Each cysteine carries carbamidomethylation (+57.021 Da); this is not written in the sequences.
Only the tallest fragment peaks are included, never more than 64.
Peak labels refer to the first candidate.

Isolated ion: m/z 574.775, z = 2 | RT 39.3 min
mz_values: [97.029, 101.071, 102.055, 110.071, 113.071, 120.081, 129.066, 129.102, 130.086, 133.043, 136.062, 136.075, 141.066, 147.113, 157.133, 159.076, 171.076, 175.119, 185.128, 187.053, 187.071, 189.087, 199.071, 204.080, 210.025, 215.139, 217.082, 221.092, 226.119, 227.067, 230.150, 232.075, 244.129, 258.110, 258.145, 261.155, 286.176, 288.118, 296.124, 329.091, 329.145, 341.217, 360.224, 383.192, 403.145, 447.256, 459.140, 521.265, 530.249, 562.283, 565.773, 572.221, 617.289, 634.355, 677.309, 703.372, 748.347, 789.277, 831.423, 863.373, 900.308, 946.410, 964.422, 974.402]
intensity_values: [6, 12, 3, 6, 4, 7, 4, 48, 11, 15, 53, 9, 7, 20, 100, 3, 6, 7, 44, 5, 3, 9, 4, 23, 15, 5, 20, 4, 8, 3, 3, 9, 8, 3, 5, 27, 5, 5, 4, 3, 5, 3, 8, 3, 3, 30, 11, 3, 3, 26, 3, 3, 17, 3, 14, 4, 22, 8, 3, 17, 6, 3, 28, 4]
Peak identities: {"147.113": "y1 +K", "261.155": "y2 +N", "360.224": "y3 +V", "447.256": "y4 +S", "562.283": "y5 +N(+0.98)", "677.309": "y6 +D", "748.347": "y7 +A", "863.373": "y8 +D", "964.422": "y9 +T", "185.128": "b2 +AL", "286.176": "b3 +T", "129.102": "y1-H2O", "130.086": "y1-NH3", "244.129": "y2-NH3", "946.410": "y9-H2O", "530.249": "y10-H2O²⁺", "383.192": "b4-H2O", "157.133": "a2", "565.773": "parent-H2O²⁺", "159.076": "internal DA-CO", "187.071": "internal DA", "189.087": "internal TD-CO", "199.071": "internal TD-H2O", "215.139": "internal LT", "217.082": "internal TD", "288.118": "internal TDA", "403.145": "internal TDAD"}
What it could be:
  ALTDADN(+0.98)SVNK, 99%
Modified residues: deamidation on N7
Chemical formula: C46H77N13O21
Theoretical neutral mass: 1147.5357 Da
Explained intensity: 62%
Bond coverage: 9 of 10
Species: Homo sapiens
Precursor neutral mass: 1147.535 Da

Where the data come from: Species sampled: Homo sapiens. Peptides were produced with trypsin as the protease. Spectra were acquired by HCD fragmentation.